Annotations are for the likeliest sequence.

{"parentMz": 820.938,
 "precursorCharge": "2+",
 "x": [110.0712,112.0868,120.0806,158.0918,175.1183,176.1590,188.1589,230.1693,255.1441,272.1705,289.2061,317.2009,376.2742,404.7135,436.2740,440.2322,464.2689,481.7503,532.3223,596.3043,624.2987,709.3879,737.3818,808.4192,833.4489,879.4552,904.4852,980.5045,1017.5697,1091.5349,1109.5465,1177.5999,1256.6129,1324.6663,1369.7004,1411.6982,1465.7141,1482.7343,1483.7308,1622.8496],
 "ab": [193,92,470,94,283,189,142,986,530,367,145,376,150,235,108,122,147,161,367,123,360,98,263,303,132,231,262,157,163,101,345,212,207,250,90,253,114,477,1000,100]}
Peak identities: 112.0868 [imm. R-NH3]; 120.0806 [imm. F]; 158.0918 [y1-NH3]; 175.1183 [y1]; 230.1693 [whole tag]; 255.1441 [y2-NH3]; 272.1705 [y2]; 289.2061 [a1]; 317.2009 [b1]; 436.2740 [a2]; 464.2689 [b2]; 532.3223 [y4]; 596.3043 [a3]; 624.2987 [b3]; 709.3879 [a4]; 737.3818 [b4]; 808.4192 [b5]; 833.4489 [y7]; 879.4552 [b6]; 904.4852 [y8]; 980.5045 [b7]; 1017.5697 [y9]; 1091.5349 [b8-H2O]; 1109.5465 [b8]; 1177.5999 [y10]; 1256.6129 [b9]; 1324.6663 [y11]; 1369.7004 [b10]
Candidates, best first:
1. (tmt)-SFC(cam)IAATEFLPR (confident, 99%)
Modified residues: a TMT 6/10/11-plex tag on the N-terminus and carbamidomethylation on C3; Chemical formula: C72[13C]4H118N17[15N]O20S; Matched intensity: 70%; Bonds covered: 11 of 11; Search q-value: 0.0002; Protein match: G-protein coupled receptors family 3 profile domain-containing protein (NEMVEDRAFT_v1g200922, A7RR90); Location: 229-240; Protein's organism: Nematostella vectensis; Neutral mass: 1639.861 Da; Order not shown by the fragments: none

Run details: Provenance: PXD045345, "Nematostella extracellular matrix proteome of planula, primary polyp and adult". The sample was prepared from Nematostella vectensis. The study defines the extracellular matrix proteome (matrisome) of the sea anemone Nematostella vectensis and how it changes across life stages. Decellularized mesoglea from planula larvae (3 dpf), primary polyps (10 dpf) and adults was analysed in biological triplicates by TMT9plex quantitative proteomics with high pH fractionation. Conditions of this sample: material: decellularized mesoglea (extracellular matrix). Enzyme used for proteolysis: trypsin. The measurements were made on Q Exactive.